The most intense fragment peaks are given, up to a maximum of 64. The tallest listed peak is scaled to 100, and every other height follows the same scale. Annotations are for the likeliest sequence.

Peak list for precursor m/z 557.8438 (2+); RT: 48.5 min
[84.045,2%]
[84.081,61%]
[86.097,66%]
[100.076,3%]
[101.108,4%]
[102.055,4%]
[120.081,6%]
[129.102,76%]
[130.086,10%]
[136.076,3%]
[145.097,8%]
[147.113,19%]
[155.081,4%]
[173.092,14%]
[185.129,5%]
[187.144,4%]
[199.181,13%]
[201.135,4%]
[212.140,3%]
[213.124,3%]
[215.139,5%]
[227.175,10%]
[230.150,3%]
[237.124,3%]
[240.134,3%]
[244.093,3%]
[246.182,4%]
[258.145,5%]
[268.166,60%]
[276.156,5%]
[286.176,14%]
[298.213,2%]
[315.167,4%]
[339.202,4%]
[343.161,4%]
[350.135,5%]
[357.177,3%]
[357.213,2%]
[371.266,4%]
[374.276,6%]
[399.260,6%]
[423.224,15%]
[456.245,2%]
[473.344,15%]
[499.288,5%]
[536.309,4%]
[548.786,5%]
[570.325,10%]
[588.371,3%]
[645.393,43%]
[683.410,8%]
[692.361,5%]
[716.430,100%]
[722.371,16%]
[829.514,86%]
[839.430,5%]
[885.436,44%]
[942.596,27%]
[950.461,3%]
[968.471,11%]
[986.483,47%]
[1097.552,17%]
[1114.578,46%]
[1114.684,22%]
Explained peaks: 147.113 is y1 | 246.182 is y2 | 374.276 is y3 | 473.344 is y4 | 588.371 is y5 | 645.393 is y6 | 716.430 is y7 | 829.514 is y8 | 942.596 is y9 | 173.092 is b2 | 286.176 is b3 | 399.260 is b4 | 129.102 is y1-H2O | 130.086 is y1-NH3 | 155.081 is b2-H2O | 268.166 is b3-H2O | 145.097 is a2 | 371.266 is a4 | 1114.684 is prec | 185.129 is int. LA | 187.144 is int. TI-CO | 199.181 is int. IL-CO | 215.139 is int. TI | 227.175 is int. IL | 244.093 is int. AGD | 298.213 is int. ILA | 343.161 is int. AGDV | 357.177 is int. LAGD | 84.081 is K-NH3 immonium | 86.097 is L/I immonium | 101.108 is K immonium
Match: ATILAGDVKVK
Estimated probability: 99%
Other candidates: nothing close
Modifications: none | Precursor mass error: -2.4 ppm | Backbone bonds with an ion: 9 of 10 | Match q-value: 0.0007
Another precursor seems to contribute: KTYGEIFEK/2 at m/z 557.79, with 230.150 is b2 | 276.156 is y2 | 423.224 is y3 | 536.309 is y4 | 692.361 is b6 | 722.371 is y6 | 839.430 is b7 | 885.436 is y7 | 968.471 is b8 | 986.483 is y8

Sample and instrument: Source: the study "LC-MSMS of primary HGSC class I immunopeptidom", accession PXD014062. The sample is from Homo sapiens. Tumor homogenized in CHAPS lysis buffer; MHC class I peptides immunoprecipitated with W6/32 antibody beads, dried; nano-LC C18 56-min gradient on Q Exactive HF, data-dependent top-20 MS/MS. Recorded for this sample: material: ovarian tumor tissue; clinical group: high-grade serous ovarian carcinoma; extract: MHC class I immunoprecipitated peptides (W6/32). Which protease was used? None; the peptides were measured undigested. Measured on Q Exactive HF.